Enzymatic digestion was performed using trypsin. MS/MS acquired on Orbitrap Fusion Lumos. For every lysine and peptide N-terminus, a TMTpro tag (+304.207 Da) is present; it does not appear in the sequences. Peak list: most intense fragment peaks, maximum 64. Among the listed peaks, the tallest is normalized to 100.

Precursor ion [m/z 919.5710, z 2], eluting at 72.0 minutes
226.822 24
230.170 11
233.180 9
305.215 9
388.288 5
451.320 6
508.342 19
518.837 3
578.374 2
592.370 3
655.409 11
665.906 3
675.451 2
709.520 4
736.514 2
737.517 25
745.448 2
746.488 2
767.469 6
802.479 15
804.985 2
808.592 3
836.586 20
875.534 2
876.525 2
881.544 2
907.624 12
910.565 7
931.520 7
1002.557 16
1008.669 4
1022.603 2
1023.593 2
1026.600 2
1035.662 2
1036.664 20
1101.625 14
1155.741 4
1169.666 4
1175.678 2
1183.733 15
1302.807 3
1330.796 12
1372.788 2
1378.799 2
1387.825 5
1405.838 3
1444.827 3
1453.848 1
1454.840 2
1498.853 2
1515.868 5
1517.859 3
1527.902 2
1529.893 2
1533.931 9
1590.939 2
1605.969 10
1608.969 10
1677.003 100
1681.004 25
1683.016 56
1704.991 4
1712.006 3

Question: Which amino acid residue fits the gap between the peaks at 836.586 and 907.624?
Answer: gap=71.038; residue=alanine (A); residue mass=71.037

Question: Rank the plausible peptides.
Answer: KVAEFFGK
Est. probability: 0.99

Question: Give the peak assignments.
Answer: 305.215 intact tag | 451.320 y(1) | 508.342 y(2) | 518.837 b(4)++ | 592.370 b(5)++ | 655.409 y(3) | 665.906 b(6)++ | 709.520 a(1) | 737.517 b(1) | 802.479 y(4) | 808.592 a(2) | 836.586 b(2) | 907.624 b(3) | 910.565 parent-H2O++ | 931.520 y(5) | 1002.557 y(6) | 1008.669 a(4) | 1036.664 b(4) | 1101.625 y(7) | 1155.741 a(5) | 1183.733 b(5) | 1302.807 a(6) | 1330.796 b(6) | 1387.825 b(7)